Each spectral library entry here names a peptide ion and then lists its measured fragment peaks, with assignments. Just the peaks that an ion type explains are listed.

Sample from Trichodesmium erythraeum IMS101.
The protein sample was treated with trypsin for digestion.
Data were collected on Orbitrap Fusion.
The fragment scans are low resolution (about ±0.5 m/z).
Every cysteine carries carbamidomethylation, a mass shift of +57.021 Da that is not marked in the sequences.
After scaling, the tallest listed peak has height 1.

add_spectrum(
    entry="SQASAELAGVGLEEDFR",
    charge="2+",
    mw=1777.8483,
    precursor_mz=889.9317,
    mass=[175.15, 199.06, 216.11, 269.09, 270.13, 287.13, 305.17, 322.15, 356.17, 374.20, 420.21, 427.18, 437.21, 445.19, 556.19, 566.24, 574.24, 669.33, 695.33, 808.41, 865.39, 866.42, 964.42, 1021.43, 1022.46, 1092.47, 1205.56, 1206.55, 1334.65, 1405.61, 1492.66, 1493.74, 1563.71],
    rel_int=[0.10, 0.06, 0.51, 0.11, 0.18, 0.20, 0.08, 1.00, 0.14, 0.06, 0.06, 0.18, 0.13, 0.11, 0.11, 0.09, 0.05, 0.07, 0.09, 0.08, 0.66, 0.30, 0.13, 0.75, 0.61, 0.75, 0.43, 0.40, 0.17, 0.10, 0.14, 0.11, 0.07],
    annotation=["y1", "b2-NH3", "b2", "b3-H2O", "b3-NH3", "b3", "y2-NH3", "y2", "b4-H2O", "b4", "y3-NH3", "b5-H2O", "y3", "b5", "b6-H2O", "y4", "b6", "b7-H2O", "y5", "y6", "y7", "y7 M+1", "y8", "y9", "y9 M+1", "y10", "y11", "y11 M+1", "y12", "y13", "y14", "y14 M+1", "y15"]
)
Posterior probability: 0.99

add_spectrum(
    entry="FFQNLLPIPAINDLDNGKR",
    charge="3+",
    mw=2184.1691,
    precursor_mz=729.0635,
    mass=[175.11, 267.11, 466.25, 474.26, 475.19, 520.23, 523.26, 537.18, 589.31, 607.28, 633.27, 650.36, 702.36, 703.34, 746.35, 763.39, 817.39, 818.34, 914.38, 931.41, 932.40, 1044.47, 1115.55, 1116.54, 1195.56, 1196.57, 1212.57, 1213.59, 1422.70, 1423.79],
    rel_int=[0.12, 0.26, 0.09, 0.28, 0.11, 0.08, 0.09, 0.07, 0.14, 0.69, 0.11, 0.13, 0.28, 0.15, 0.09, 0.06, 0.20, 0.12, 0.06, 0.38, 0.25, 0.17, 0.15, 0.12, 0.07, 0.06, 1.00, 0.83, 0.28, 0.22],
    annotation=["y1", "a2", "y8^2", "y4", "y4 M+1", "b4-NH3", "y9^2", "b4", "y5", "y11^2", "b5-NH3", "b5", "y6", "y6 M+1", "b6-NH3", "b6", "y7", "y7 M+1", "y8-NH3", "y8", "y8 M+1", "y9", "y10", "y10 M+1", "y11-NH3", "y11-NH3 M+1", "y11", "y11 M+1", "y13", "y13 M+1"]
)
Posterior probability: 0.99